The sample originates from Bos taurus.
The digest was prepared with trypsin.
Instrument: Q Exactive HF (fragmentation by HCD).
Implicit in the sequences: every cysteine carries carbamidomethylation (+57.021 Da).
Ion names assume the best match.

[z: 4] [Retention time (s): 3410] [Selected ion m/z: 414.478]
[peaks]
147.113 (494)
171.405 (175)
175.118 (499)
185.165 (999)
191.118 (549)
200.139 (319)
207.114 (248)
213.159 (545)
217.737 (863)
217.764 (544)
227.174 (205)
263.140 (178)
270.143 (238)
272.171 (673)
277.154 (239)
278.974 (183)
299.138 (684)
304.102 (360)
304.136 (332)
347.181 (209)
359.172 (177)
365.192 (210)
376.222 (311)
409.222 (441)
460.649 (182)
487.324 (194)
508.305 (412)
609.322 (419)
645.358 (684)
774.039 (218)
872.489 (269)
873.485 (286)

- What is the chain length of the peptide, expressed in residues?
  The peptide has 13 residues.

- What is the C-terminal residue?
  Arginine (R).

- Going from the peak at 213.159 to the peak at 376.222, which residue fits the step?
  The difference is 163.063, which corresponds to tyrosine (Y), residue mass 163.063.

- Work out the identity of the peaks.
  * 175.118 = y1 +R
* 272.171 = y2 +P
* 645.358 = y5 +HVH
* 872.489 = y7 +NI
* 213.159 = b2 +IV
* 376.222 = b3 +Y
* 185.165 = a2
* 359.172 = internal LMN
* 365.192 = internal NIH
* 873.485 = y7 iso1

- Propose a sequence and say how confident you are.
  IVYYLMNIHVHPR
Estimated confidence: very strong, 99%

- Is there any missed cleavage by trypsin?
  None present.

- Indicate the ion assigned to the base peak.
  The peak at m/z 185.165 belongs to a2, i.e. the first 2 residues (IV), charge 1+, minus CO.

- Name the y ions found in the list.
  y1, y2, y5 and y7.

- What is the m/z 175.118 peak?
  m/z 175.118: y1, the last residue (R), charge 1+.